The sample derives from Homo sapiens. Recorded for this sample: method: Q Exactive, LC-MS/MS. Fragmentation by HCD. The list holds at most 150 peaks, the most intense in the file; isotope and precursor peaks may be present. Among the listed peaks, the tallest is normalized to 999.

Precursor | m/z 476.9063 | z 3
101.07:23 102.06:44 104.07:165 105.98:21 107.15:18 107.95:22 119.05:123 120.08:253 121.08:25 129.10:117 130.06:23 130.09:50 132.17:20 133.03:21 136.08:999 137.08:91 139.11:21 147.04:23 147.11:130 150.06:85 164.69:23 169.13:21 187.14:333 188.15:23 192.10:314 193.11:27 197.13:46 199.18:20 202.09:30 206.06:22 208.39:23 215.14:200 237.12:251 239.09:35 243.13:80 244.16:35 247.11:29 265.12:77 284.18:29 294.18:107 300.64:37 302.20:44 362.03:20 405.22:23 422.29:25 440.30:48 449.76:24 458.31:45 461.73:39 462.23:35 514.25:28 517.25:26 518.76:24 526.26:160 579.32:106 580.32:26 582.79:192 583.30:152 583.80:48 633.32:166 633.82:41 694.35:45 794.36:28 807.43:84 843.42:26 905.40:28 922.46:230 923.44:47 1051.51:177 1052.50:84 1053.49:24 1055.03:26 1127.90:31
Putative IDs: {"YTLEDLDREFK": "99%"}
PTMs: none | Molecular formula: C64H97N15O22 | Calculated mass: 1427.6933 Da | Precursor error: +2.7 ppm | Intensity explained: 68% | Backbone bonds with an ion: 9 of 10 | Protein match: UDP-glucuronosyltransferase 1A9 (UGT1A9, O60656) | Taxon: Homo sapiens | Precursor neutral mass: 1427.697 Da | Residues the ladder does not order: R8-E9
Fragment matches: 136.08 imm Y | 187.14 int(TL-CO) | 120.08 imm F | 237.12 a2 | 922.46 y7 | 215.14 int(TL) | 582.79 y9++ | 1051.51 y8 | 633.32 y10++ | 526.26 y8++ | 147.11 y1 | 129.10 y1-H2O | 294.18 y2 | 579.32 y4 | 137.08 imm Y M+1 | 807.43 y6 | 243.13 int(LE) | 265.12 b2 | 130.09 y1-NH3 | 197.13 int(TL-H2O) | 694.35 y5 | 102.06 imm E | 633.82 y10++ M+1 | 461.73 y7++ | 462.23 y7++ M+1 | 247.11 b2-H2O | 580.32 y4 M+1 | 517.25 y8-H2O++ | 121.08 imm F M+1 | 188.15 int(TL-CO) M+1